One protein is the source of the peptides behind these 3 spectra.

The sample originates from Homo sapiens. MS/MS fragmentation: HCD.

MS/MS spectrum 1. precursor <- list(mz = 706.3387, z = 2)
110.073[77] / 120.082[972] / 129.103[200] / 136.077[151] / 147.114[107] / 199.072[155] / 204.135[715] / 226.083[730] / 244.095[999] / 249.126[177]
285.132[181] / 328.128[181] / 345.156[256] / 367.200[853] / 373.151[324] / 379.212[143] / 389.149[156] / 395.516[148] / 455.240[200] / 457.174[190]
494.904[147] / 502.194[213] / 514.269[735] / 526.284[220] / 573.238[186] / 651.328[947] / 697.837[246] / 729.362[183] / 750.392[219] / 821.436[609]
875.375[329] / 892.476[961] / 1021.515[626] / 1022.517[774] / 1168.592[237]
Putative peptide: ENFEAAVHFYGK [almost certain]
Ions assigned:
110.073 → immonium H
120.082 → immonium F
129.103 → y1-H2O
136.077 → immonium Y
147.114 → y1
204.135 → y2
226.083 → b2-H2O
244.095 → b2
367.200 → y3
373.151 → b3-H2O
379.212 → AAVH internal
455.240 → AVHF internal
502.194 → b4-H2O
514.269 → y4
573.238 → b5-H2O
651.328 → y5
750.392 → y6
821.436 → y7
892.476 → y8
1021.515 → y9
1022.517 → y9 isotope
1168.592 → y10

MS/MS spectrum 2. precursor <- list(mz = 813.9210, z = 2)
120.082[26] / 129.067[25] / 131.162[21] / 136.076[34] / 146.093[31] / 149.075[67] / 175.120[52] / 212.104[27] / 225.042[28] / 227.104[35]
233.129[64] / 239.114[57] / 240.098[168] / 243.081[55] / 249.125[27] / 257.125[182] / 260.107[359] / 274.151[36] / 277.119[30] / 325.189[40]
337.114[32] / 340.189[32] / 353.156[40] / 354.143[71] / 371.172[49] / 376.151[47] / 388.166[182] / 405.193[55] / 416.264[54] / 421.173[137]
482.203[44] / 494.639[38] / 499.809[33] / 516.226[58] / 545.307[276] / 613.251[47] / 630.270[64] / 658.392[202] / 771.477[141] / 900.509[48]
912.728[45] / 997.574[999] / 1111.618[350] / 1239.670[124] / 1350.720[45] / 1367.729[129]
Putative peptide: MQQQNPELIEQLR [almost certain]
Ions assigned:
175.120 → y1
212.104 → NP internal
227.104 → PE internal
243.081 → b2-NH3
257.125 → QQ internal
260.107 → b2
340.189 → PEL internal
371.172 → QQN internal
388.166 → b3
416.264 → y3
516.226 → b4
545.307 → y4
630.270 → b5
658.392 → y5
771.477 → y6
997.574 → y8
1111.618 → y9
1239.670 → y10
1350.720 → y11-NH3
1367.729 → y11

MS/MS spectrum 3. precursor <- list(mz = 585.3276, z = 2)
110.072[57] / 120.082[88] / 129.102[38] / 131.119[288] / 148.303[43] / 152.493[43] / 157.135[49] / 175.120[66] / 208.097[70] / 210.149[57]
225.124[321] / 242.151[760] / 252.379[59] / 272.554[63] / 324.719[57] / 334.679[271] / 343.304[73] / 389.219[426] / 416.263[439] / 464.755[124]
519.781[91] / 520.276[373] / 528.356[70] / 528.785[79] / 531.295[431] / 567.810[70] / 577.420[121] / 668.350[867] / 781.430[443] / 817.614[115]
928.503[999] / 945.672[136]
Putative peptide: IQFLHDQLR [almost certain]
Ions assigned:
110.072 → immonium H
120.082 → immonium F
175.120 → y1
225.124 → b2-NH3
242.151 → b2
334.679 → y5^2
389.219 → b3
416.263 → y3
464.755 → y7^2
519.781 → y8-H2O^2
520.276 → y8-NH3^2
528.785 → y8^2
531.295 → y4
668.350 → y5
781.430 → y6
928.503 → y7

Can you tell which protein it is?
Small glutamine-rich tetratricopeptide repeat-containing protein alpha (SGTA, O43765).

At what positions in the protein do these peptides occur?
IQFLHDQLR (12-20), ENFEAAVHFYGK (105-116), MQQQNPELIEQLR (284-296).

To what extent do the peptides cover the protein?
They cover 34 of 313 residues (11%).